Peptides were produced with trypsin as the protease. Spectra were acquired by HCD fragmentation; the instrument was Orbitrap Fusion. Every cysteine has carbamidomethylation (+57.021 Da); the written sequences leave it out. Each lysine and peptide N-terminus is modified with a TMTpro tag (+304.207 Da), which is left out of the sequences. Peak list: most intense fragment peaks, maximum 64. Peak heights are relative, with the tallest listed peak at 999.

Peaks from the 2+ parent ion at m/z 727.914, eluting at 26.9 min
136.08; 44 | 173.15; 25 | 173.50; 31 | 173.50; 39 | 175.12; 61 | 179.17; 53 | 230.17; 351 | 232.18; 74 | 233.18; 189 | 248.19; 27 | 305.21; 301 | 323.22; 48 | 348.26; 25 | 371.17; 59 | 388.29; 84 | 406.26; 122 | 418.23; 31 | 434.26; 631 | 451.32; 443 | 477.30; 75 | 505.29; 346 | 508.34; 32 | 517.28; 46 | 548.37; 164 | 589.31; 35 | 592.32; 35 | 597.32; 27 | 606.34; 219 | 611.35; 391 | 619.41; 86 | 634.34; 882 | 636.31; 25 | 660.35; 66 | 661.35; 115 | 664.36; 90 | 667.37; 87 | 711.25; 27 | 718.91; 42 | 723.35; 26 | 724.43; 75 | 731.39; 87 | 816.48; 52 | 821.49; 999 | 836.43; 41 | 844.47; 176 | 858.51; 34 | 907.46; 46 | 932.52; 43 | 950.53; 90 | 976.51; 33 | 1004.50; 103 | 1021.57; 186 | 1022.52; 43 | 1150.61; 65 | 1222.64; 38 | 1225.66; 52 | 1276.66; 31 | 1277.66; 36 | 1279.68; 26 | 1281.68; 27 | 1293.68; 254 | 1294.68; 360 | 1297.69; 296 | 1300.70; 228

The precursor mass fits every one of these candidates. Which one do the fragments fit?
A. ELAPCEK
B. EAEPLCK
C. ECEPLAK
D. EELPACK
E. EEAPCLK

Pick B, EAEPLCK.

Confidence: confident
Annotated peaks:
821.49 y4
634.34 b3
434.26 b1
451.32 y1
611.35 y2
505.29 b2
305.21 whole tag
606.34 a3
1021.57 y6
844.47 b5
406.26 a1
1004.50 b6
950.53 y5
731.39 b4
724.43 y3
477.30 a2
371.17 internal-PLC
816.48 a5
932.52 y5-H2O
718.91 parent-H2O^2+
976.51 a6